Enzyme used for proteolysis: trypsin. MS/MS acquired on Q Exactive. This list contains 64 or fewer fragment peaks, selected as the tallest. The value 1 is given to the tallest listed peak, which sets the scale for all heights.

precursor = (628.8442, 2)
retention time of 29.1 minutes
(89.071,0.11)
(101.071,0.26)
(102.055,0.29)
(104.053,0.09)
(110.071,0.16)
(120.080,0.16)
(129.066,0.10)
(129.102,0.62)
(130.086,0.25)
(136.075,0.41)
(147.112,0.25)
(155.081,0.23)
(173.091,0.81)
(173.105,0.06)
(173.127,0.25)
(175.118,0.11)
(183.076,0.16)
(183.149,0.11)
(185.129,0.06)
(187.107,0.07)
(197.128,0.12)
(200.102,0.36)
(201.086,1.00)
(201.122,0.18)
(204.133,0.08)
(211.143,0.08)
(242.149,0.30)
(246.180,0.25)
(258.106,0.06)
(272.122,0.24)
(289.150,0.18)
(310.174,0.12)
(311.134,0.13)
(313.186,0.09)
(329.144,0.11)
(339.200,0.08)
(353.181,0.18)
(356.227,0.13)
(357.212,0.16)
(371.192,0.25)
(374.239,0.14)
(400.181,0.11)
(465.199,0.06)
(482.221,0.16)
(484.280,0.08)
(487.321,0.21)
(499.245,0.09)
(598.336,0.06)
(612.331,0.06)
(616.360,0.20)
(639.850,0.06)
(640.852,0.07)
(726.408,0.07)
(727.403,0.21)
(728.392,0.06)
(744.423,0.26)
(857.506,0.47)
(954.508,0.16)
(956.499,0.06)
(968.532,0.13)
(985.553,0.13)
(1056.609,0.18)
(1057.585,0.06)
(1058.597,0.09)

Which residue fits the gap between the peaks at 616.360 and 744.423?
The two peaks differ by 128.063; this matches glutamine (Q), residue mass 128.059.

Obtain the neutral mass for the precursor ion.
The expression (m/z − 1.00728) × 2 evaluates to 1255.674 Da.

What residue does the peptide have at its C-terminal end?
Lysine, i.e. K.

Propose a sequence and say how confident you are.
AEAQLQELQVK (secure)

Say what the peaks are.
b2 201.09; a2 173.09; y1-18 129.10; y7 857.51; internal-AQ 200.10; internal-QL 242.15; imm(E) 102.06; y6 744.42; imm(Q) 101.07; y1-17 130.09; y2 246.18; y1 147.11; internal-LQE 371.19; b3 272.12; y4 487.32; y5 616.36; internal-LQE-18 353.18; y9 1056.61; y3-17 357.21; b2-18 183.08; y3 374.24; y8-17 968.53; y3-18 356.23; internal-EAQ-18 311.13; b4 400.18; internal-EAQ 329.14; internal-QLQE 499.25; internal-AQL 313.19; y8-18^2 484.28; y6-18 726.41; internal-QE 258.11

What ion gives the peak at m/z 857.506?
m/z: 857.506 | Ion: y7 | Description: the last 7 residues (LQELQVK), charge 1+

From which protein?
Myosin-9 (MYH9, Q258K2), residues 1250 to 1260.